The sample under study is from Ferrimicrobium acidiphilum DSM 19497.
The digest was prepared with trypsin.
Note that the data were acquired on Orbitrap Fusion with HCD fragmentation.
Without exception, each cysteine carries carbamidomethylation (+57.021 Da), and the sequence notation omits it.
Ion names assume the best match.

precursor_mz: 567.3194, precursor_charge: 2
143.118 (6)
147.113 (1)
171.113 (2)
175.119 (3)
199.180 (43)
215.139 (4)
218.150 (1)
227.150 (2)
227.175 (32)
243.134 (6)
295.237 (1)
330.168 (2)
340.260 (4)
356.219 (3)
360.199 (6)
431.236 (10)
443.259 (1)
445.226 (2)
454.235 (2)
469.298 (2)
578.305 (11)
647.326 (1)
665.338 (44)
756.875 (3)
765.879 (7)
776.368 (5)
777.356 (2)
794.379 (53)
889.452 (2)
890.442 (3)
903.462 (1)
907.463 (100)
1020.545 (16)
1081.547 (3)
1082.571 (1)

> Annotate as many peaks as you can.
175.12 (y1); 360.20 (y3); 431.24 (y4); 578.31 (y5); 665.34 (y6); 794.38 (y7); 907.46 (y8); 454.24 (y8^2+); 1020.55 (y9); 227.18 (b2); 340.26 (b3); 469.30 (b4); 647.33 (y6-H2O); 776.37 (y7-H2O); 777.36 (y7-NH3); 889.45 (y8-H2O); 890.44 (y8-NH3); 445.23 (y8-H2O^2+); 199.18 (a2); 215.14 (int(LE-CO)); 243.13 (int(LE)); 330.17 (int(LES)); 356.22 (int(LLE))

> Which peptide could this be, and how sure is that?
ILLESFAGQR
Posterior probability: 99%